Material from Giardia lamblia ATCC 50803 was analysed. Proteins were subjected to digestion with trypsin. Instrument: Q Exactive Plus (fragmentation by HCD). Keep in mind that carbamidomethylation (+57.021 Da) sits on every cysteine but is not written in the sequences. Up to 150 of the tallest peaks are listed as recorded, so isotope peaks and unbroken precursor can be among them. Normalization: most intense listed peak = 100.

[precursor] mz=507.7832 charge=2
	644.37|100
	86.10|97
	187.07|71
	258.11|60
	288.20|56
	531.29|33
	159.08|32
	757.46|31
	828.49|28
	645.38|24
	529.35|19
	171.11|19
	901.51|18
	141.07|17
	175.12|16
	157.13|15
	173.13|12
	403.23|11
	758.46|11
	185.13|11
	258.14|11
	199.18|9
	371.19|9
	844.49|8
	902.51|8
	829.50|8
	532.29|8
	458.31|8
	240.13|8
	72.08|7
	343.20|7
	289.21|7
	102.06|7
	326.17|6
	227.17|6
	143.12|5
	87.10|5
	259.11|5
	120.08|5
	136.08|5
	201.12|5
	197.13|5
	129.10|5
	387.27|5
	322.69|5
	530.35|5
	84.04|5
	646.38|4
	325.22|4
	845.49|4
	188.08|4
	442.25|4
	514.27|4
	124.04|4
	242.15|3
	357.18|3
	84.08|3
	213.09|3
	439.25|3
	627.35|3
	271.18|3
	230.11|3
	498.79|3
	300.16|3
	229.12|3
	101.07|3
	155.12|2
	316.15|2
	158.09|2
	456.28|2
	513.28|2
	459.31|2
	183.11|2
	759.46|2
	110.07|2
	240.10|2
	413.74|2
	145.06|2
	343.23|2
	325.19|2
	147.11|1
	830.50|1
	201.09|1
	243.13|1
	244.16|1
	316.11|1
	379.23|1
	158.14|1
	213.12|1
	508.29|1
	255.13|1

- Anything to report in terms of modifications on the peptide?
  Negative.

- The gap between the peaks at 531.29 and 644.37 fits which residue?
  A gap of 113.08 fits leucine or isoleucine (L/I), residue mass 113.08.

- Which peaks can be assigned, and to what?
  immonium E-H2O at 84.04; immonium L/I at 86.10; immonium L/I isotope at 87.10; immonium Q at 101.07; immonium E at 102.06; int. AL-CO at 157.13; y1-NH3 at 158.09; int. AL-CO isotope at 158.14; a2 at 159.08; y1 at 175.12; int. AL at 185.13; b2 at 187.07; b2 isotope at 188.08; int. LL-CO at 199.18; int. EA at 201.09; int. DL-CO at 201.12; int. LL at 227.17; int. DL at 229.12; a3 at 230.11; b3-H2O at 240.10; int. LQ at 242.15; b3 at 258.11; b3 isotope at 259.11; y2-NH3 at 271.18; y2 at 288.20; y2 isotope at 289.21; y5++ at 322.69; a4 at 343.20; int. LQD at 357.18; b4 at 371.19; y6++ at 379.23; y3 at 403.23; y4-H2O at 513.28; y4-NH3 at 514.27; y4 at 531.29; y4 isotope at 532.29; y5-NH3 at 627.35; y5 at 644.37; y5 isotope at 645.38; y5 2nd isotope at 646.38; y6 at 757.46; y6 isotope at 758.46; y6 2nd isotope at 759.46; y7 at 828.49; y7 isotope at 829.50; y7 2nd isotope at 830.50

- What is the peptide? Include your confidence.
  GEALLQDLR
Reliability: secure, 99%
Could also be: nothing close
Probable co-eluting peptide: LGSLDAAVLR, 2+, precursor 507.80. Ions: b2 at 171.11; b3 at 258.14; y3 at 387.27; y4 at 458.31; y5 at 529.35; y8 at 844.49; y9 at 901.51